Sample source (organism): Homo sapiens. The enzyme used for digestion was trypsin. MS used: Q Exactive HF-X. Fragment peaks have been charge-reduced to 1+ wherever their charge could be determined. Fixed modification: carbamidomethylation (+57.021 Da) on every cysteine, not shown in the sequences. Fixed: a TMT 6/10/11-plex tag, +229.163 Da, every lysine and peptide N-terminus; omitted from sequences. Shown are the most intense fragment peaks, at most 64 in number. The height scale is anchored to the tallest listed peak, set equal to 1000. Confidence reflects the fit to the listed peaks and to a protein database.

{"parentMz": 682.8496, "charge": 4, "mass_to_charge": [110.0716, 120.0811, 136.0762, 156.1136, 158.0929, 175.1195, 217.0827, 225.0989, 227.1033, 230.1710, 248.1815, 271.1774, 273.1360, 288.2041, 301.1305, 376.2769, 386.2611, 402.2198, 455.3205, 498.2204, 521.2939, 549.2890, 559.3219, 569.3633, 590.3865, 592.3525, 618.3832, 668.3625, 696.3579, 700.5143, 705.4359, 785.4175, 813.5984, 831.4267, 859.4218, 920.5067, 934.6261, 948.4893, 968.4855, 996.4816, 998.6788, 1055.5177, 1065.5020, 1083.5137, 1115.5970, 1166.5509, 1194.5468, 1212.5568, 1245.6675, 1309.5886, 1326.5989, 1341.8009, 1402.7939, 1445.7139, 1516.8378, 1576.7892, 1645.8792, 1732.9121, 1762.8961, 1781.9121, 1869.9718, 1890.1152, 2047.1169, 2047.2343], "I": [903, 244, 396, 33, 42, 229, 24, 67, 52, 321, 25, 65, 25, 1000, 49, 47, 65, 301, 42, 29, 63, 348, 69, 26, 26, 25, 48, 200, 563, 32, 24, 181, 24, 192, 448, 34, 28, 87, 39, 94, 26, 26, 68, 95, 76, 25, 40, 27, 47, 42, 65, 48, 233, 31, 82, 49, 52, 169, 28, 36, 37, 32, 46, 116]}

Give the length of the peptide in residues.
Length: 19 residues.

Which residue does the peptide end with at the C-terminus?
The residue is arginine (R).

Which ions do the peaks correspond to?
y2+ = 288.2041 | H immonium = 110.0716 | b4+ = 696.3579 | b5+ = 859.4218 | Y immonium = 136.0762 | b3+ = 549.2890 | intact tag = 230.1710 | b2+ = 402.2198 | F immonium = 120.0811 | y10+ = 1402.7939 | y1+ = 175.1195 | a4+ = 668.3625 | a5+ = 831.4267 | y7+ = 785.4175 | y13+ = 1732.9121 | b7+ = 1083.5137 | b6+ = 996.4816 | y8+ = 948.4893 | y11+ = 1516.8378 | y5+ = 559.3219 | b7-H2O+ = 1065.5020 | HS internal = 225.0989 | b9+ = 1326.5989 | y2-NH3+ = 271.1774 | a3+ = 521.2939 | y12+ = 1645.8792 | PE internal = 227.1033 | YH internal = 301.1305 | PKY internal = 618.3832 | y1-NH3+ = 158.0929 | PK internal = 455.3205 | b8-H2O+ = 1194.5468 | a6+ = 968.4855 | y14+ = 1869.9718 | PEVGD internal = 498.2204 | b11-H2O+ = 1762.8961 | b8+ = 1212.5568 | NPK internal = 569.3633 | a7+ = 1055.5177 | YH-CO internal = 273.1360 | SE internal = 217.0827

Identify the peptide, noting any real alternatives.
GDFFYHSENPKYPEVGDLR
Posterior probability: 99%

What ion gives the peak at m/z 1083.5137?
It is b7+ at m/z 1083.5137: the first 7 residues (GDFFYHS), charge 1+.

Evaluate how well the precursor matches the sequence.
Calculation gives m/z 682.8497, hence an error of -0.2 ppm.

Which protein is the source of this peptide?
Transmembrane protein 43 (TMEM43, Q9BTV4), residues 222 to 240.

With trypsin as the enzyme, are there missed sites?
Missed cleavage count: 1; located after K11.